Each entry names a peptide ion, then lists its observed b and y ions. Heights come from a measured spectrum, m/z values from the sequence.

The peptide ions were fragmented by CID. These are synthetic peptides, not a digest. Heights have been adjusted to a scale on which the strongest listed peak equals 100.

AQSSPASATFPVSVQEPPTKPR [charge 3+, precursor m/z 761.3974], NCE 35
251.161 2 y4 2+
272.172 2 y2
287.135 24 b3
299.687 2 y5 2+
348.214 10 y6 2+
374.167 41 b4
400.267 3 y3
412.735 3 y7 2+
471.220 11 b5
501.314 6 y4
526.298 4 y9 2+
542.257 8 b6
569.814 6 y10 2+
598.367 7 y5
619.349 2 y11 2+
629.289 14 b7
667.875 33 y12 2+
695.420 28 y6
700.326 18 b8
741.409 51 y13 2+
801.374 6 b9
827.452 100 y15 2+
948.442 13 b10
952.521 4 y8
1045.495 6 b11
1051.589 2 y9
1106.074 2 y21 2+
1138.621 1 y10
1237.690 1 y11
1330.664 2 b14
1334.743 1 y12
1481.811 1 y13
1587.765 2 b16
1811.965 1 y17

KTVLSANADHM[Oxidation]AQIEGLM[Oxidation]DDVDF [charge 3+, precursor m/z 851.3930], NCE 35
281.113 6 y2
329.218 1 b3
380.182 1 y3
393.229 1 b8 2+
442.302 1 b4
495.209 1 y4
519.272 1 b10 2+
529.334 1 b5
600.372 1 b6
610.235 2 y5
628.309 4 b12 2+
692.338 20 b13 2+
714.414 3 b7
748.880 45 b14 2+
757.271 8 y6
785.452 3 b8
813.401 49 b15 2+
826.850 2 y14 2+
841.912 11 b16 2+
870.355 1 y7
884.364 2 y15 2+
898.454 38 b17 2+
900.479 1 b9
919.882 1 y16 2+
927.376 10 y8
971.972 26 b18 2+
976.904 1 y17 2+
1012.422 2 y18 2+
1029.485 8 b19 2+
1037.537 1 b10
1055.938 1 y19 2+
1056.419 13 y9
1086.999 29 b20 2+
1136.533 100 b21 2+
1169.503 4 y10
1194.046 28 b22 2+
1255.610 1 b12
1297.562 1 y11
1368.599 1 y12
1383.669 1 b13
1496.753 1 b14
1515.634 1 y13
1625.795 1 b15

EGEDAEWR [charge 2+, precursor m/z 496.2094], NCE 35
175.119 20 y1
187.071 2 b2
281.143 1 y4 2+
316.114 4 b3
338.656 1 y5 2+
361.198 100 y2
403.177 4 y6 2+
431.141 3 b4
431.688 3 y7 2+
490.241 73 y3
502.178 1 b5
561.278 27 y4
631.221 3 b6
676.305 19 y5
805.348 3 y6
817.300 2 b7
862.369 1 y7

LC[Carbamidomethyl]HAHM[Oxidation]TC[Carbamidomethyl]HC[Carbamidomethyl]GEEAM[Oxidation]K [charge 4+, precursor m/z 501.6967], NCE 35
147.113 2 y1
183.096 1 y3 2+
241.613 1 b4 2+
247.618 1 y4 2+
274.122 24 b2
294.148 6 y2
310.142 24 b5 2+
326.465 1 y8 3+
343.135 2 b8 3+
365.185 16 y3
379.809 10 y9 3+
383.660 7 b6 2+
388.821 23 b9 3+
411.181 12 b3
413.491 3 y10 3+
420.665 100 y7 2+
434.184 7 b7 2+
442.165 48 b10 3+
461.172 20 b11 3+
462.503 31 y11 3+
489.194 19 y8 2+
494.228 14 y4
504.186 1 b12 3+
508.190 1 y12 3+
531.869 31 y13 3+
547.201 18 b13 3+
569.210 29 y9 2+
570.880 25 b14 3+
577.555 1 y14 3+
582.728 69 b9 2+
619.277 9 b5
619.891 42 b15 3+
623.271 8 y5
630.898 97 y15 3+
662.744 3 b10 2+
680.292 37 y6
693.251 38 y11 2+
755.776 3 b12 2+
761.781 13 y12 2+
766.312 1 b6
797.299 7 y13 2+
840.323 10 y7
855.816 22 b14 2+
867.360 1 b7
977.382 1 y8
1027.391 2 b8

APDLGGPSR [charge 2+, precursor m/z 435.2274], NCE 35
169.097 8 b2
175.119 2 y1
237.127 1 y5 2+
262.151 1 y2
284.124 21 b3
293.669 1 y6 2+
351.182 2 y7 2+
359.204 7 y3
397.208 34 b4
399.709 99 y8 2+
416.225 27 y4
454.230 8 b5
473.247 100 y5
511.251 3 b6
586.331 24 y6
608.304 2 b7
695.336 1 b8
701.358 42 y7
798.410 2 y8

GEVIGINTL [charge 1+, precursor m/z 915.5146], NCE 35
286.140 6 b3
347.193 5 y3
399.224 8 b4
456.245 24 b5
460.277 6 y4
517.298 16 y5
569.329 100 b6
630.382 57 y6
683.372 38 b7
729.451 19 y7
784.420 94 b8